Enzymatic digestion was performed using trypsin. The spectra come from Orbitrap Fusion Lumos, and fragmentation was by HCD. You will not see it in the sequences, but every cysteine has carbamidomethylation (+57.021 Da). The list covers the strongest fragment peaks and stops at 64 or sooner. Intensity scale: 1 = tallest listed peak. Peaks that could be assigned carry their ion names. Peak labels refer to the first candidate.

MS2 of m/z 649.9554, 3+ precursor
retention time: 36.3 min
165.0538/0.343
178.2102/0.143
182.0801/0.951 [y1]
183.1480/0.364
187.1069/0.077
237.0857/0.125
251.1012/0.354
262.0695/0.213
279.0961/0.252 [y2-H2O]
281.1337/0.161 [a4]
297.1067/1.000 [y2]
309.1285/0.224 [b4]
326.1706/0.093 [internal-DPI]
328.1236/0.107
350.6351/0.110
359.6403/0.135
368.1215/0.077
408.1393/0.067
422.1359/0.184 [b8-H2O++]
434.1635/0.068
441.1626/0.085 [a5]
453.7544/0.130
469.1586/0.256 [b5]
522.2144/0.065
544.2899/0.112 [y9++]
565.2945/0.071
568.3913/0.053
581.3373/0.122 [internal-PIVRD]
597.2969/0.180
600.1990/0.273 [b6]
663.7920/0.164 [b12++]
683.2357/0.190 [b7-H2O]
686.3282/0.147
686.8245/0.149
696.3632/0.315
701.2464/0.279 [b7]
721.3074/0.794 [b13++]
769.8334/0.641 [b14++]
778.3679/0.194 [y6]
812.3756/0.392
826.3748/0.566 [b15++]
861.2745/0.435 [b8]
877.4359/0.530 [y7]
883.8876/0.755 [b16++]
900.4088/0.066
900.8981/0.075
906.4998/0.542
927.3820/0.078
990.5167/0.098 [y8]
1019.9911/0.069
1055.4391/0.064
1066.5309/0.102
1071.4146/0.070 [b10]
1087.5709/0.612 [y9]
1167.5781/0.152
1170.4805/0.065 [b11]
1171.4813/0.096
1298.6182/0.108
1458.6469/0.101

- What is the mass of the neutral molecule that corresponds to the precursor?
  Neutral mass = 3 × (m/z − 1.00728) = 1946.844 Da.

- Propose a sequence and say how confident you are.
  GGGHCMTCPIVRDPIDY
Estimated probability: 99%

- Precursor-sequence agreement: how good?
  The deviation from the calculated m/z of 649.9552 is +0.3 ppm.